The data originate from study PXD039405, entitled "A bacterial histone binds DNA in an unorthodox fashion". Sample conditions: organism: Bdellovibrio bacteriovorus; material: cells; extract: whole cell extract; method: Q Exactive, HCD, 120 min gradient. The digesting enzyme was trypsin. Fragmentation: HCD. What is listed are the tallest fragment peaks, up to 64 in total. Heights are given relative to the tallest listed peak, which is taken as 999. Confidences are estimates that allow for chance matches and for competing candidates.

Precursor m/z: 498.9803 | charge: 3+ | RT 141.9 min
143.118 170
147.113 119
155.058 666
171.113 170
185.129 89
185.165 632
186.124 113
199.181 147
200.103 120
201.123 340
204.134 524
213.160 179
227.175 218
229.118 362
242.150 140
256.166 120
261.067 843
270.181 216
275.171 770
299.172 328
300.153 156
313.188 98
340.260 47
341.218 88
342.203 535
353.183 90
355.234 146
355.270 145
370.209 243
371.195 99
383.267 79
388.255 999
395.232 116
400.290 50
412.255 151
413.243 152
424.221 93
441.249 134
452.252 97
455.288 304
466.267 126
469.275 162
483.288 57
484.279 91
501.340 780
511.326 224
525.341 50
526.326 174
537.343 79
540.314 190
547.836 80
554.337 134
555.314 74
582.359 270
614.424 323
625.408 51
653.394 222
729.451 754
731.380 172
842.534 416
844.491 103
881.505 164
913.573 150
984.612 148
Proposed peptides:
- VIGLQAALDIILAGK (0.99)
PTMs: none | Elemental formula: C69H123N17O19 | Monoisotopic mass: 1493.9181 Da | Mass error: +0.6 ppm | Intensity explained: 75% | Bond coverage: 13 of 14 | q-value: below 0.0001 | Precursor neutral mass: 1493.919 Da | Residues the ladder does not order: V1-I2
Fragment ions: 147.113 [y1]; 204.134 [y2]; 275.171 [y3]; 388.255 [y4]; 501.340 [y5]; 614.424 [y6]; 729.451 [y7]; 842.534 [y8]; 913.573 [y9]; 984.612 [y10]; 213.160 [b2]; 270.181 [b3]; 383.267 [b4]; 511.326 [b5]; 582.359 [b6]; 653.394 [b7]; 881.505 [b9]; 186.124 [y2-18]; 547.836 [y11-18^2+]; 185.165 [a2]; 355.270 [a4]; 143.118 [internal-IG-28]; 171.113 [internal-IG]; 185.129 [internal-AL]; 199.181 [internal-II-28]; 200.103 [internal-QA]; 201.123 [internal-LD-28]; 227.175 [internal-II]; 229.118 [internal-LD]; 242.150 [internal-LQ]; 256.166 [internal-AAL]; 299.172 [internal-GLQ]; 300.153 [internal-ALD]; 313.188 [internal-LQA]; 340.260 [internal-IIL]; 342.203 [internal-LDI]; 355.234 [internal-ILAG]; 370.209 [internal-GLQA]; 371.195 [internal-AALD]; 412.255 [internal-IGLQ]; 455.288 [internal-LDII]